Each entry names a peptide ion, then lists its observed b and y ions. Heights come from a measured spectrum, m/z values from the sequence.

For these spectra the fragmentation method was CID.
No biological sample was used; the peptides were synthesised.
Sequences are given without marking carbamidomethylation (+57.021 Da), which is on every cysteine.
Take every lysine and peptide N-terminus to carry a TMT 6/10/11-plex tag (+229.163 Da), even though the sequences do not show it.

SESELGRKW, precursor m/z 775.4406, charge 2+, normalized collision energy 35
(317.202, 13) b_1,
(444.784, 17) y_5(2+),
(446.245, 43) b_2,
(494.767, 9) b_7(2+),
(509.306, 2) y_6(2+),
(533.277, 9) b_3,
(552.822, 51) y_7(2+),
(562.355, 35) y_2,
(617.343, 8) y_8(2+),
(662.319, 71) b_4,
(673.396, 100) b_8(2+),
(718.456, 9) y_3,
(832.425, 8) b_6,
(888.562, 56) y_5,
(988.526, 25) b_7,
(1017.604, 8) y_6,
(1104.636, 43) y_7,
(1233.679, 6) y_8

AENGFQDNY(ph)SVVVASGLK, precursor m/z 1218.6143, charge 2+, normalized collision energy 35
(376.276, 25) y_1,
(430.250, 15) b_2,
(489.360, 8) y_2,
(544.293, 15) b_3,
(546.381, 26) y_3,
(601.314, 11) b_4,
(633.413, 29) y_4,
(666.362, 4) y_10(2+),
(704.450, 58) y_5,
(723.384, 2) y_11(2+),
(748.383, 15) b_5,
(780.897, 2) y_12(2+),
(803.519, 38) y_6,
(844.927, 8) y_13(2+),
(876.441, 27) b_6,
(902.587, 32) y_7,
(918.461, 3) y_14(2+),
(946.971, 4) y_15(2+),
(991.468, 100) b_7,
(1001.656, 17) y_8,
(1003.993, 10) y_16(2+),
(1068.514, 27) y_17(2+),
(1088.688, 25) y_9,
(1105.511, 16) b_8,
(1331.717, 23) y_10,
(1348.541, 19) b_9,
(1435.573, 7) b_10,
(1445.760, 50) y_11,
(1534.641, 14) b_11,
(1560.787, 19) y_12,
(1633.710, 29) b_12,
(1688.846, 1) y_13,
(1732.778, 28) b_13,
(1803.815, 17) b_14,
(1835.914, 5) y_14,
(1890.847, 4) b_15,
(1892.936, 15) y_15,
(1947.869, 3) b_16

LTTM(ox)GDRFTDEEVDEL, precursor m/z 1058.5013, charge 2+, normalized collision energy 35
(343.254, 3) b_1,
(444.302, 2) b_2,
(475.240, 1) y_4,
(545.350, 3) b_3,
(584.305, 1) b_8(2+),
(634.829, 1) b_9(2+),
(692.385, 32) b_4,
(733.325, 5) y_6,
(749.406, 1) b_5,
(756.864, 9) b_11(2+),
(786.330, 1) y_13(2+),
(821.385, 20) b_12(2+),
(848.352, 2) y_7,
(864.433, 17) b_6,
(870.919, 18) b_13(2+),
(887.378, 4) y_15(2+),
(928.433, 100) b_14(2+),
(949.400, 2) y_8,
(992.954, 39) b_15(2+),
(1020.535, 4) b_7,
(1252.569, 23) y_10,
(1268.651, 1) b_9,
(1367.596, 2) y_11,
(1383.678, 8) b_10,
(1424.618, 3) y_12,
(1512.720, 1) b_11,
(1571.653, 1) y_13,
(1641.763, 1) b_12,
(1672.701, 2) y_14,
(1773.748, 3) y_15